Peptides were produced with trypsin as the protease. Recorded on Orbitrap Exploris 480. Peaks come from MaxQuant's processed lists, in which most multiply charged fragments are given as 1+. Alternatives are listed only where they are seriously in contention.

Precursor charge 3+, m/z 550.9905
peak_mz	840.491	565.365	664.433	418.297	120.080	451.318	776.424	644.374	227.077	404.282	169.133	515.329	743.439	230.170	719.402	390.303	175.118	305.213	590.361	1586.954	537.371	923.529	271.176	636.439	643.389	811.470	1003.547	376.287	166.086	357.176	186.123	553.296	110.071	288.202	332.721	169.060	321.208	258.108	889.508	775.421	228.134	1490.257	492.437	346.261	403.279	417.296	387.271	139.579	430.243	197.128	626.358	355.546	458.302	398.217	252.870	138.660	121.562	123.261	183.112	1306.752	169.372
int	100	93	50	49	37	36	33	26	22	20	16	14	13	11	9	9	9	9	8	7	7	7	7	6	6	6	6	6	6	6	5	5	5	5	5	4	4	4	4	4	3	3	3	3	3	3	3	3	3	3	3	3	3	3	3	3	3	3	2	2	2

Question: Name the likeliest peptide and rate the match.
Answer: [TMTpro]-IFVM[Oxidation]PVEQVIR, near certain, 99%

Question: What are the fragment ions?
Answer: immonium F = 120.080 | internal-PV-28 = 169.133 | y1 = 175.118 | internal-PV = 197.128 | internal-QV = 228.134 | internal-EQ = 258.108 | y2-17 = 271.176 | y2 = 288.202 | whole tag = 305.213 | internal-VEQ = 357.176 | y3 = 387.271 | a1 = 390.303 | b1 = 418.297 | y4 = 515.329 | a2 = 537.371 | internal-PVEQV = 553.296 | b2 = 565.365 | y5-18 = 626.358 | a3 = 636.439 | y5 = 644.374 | b3 = 664.433 | y6 = 743.439 | b4 = 811.470 | y7 = 840.491 | y8-64 = 923.529

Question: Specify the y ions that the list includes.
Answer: y1, y2, y3, y4, y5, y6 and y7.

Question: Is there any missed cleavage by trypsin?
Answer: No site was missed.